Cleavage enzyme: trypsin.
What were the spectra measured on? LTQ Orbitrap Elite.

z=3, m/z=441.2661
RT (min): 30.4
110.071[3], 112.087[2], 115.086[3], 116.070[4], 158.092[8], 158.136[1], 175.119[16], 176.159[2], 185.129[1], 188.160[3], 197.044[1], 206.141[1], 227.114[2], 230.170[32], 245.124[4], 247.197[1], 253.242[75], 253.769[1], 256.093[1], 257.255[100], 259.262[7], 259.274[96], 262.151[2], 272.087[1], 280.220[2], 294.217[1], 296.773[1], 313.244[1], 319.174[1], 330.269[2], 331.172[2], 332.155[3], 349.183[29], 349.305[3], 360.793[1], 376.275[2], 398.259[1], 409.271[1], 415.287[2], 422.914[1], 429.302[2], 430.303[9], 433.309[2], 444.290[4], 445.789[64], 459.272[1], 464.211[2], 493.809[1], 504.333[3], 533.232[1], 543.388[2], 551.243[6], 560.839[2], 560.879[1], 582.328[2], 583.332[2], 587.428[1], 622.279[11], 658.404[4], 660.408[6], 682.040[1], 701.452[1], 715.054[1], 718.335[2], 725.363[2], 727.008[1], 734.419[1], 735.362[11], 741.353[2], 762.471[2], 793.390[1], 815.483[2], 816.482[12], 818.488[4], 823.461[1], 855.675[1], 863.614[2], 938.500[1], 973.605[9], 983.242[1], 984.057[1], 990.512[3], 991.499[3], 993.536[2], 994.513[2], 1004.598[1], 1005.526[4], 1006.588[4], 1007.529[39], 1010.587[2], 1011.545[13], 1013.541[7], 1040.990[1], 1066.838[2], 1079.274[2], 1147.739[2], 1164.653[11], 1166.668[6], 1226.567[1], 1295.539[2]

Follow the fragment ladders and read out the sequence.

Converting the precursor at m/z 441.2661 (3+) to neutral mass gives 1320.776 Da.

y ladder from the C-terminus, baseline water + proton = 19.018:
y1 175.119: +156.101 = R
y2 262.151: +87.032 = S
y3 349.183: +87.032 = S
y4 464.211: +115.028 = D
y5 551.243: +87.032 = S
y6 622.279: +71.036 = A
y7 735.362: +113.083 = L/I
Delta (MH+ - last y): 586.42 = K(+229.16) with the terminal +229.16

In the b series, reading runs from the N-terminus and begins at a proton (1.007):
b1 587.428: +586.421 = K(+229.16) with the terminal +229.16
b ion 973.605: +386.177 = a gap that this step does not resolve
Going from the last b ion to the whole peptide (MH+ minus water): 330.17 = a gap that this step does not resolve

The matching sequence is [+229.1629]-K[+229.1629]IASDSSR, which has a calculated mass of 1320.777 Da. Caveat: nothing in these steps tells L from I.

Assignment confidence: almost certain
Matched peaks: 112.087 imm(R-NH3), 158.092 y1-NH3, 175.119 y1, 230.170 cleaved tag, 245.124 y2-NH3, 262.151 y2, 294.217 b1²⁺, 331.172 y3-H2O, 332.155 y3-NH3, 349.183 y3, 464.211 y4, 533.232 y5-H2O, 551.243 y5, 587.428 b1, 622.279 y6, 718.335 y7-NH3, 735.362 y7, 973.605 b5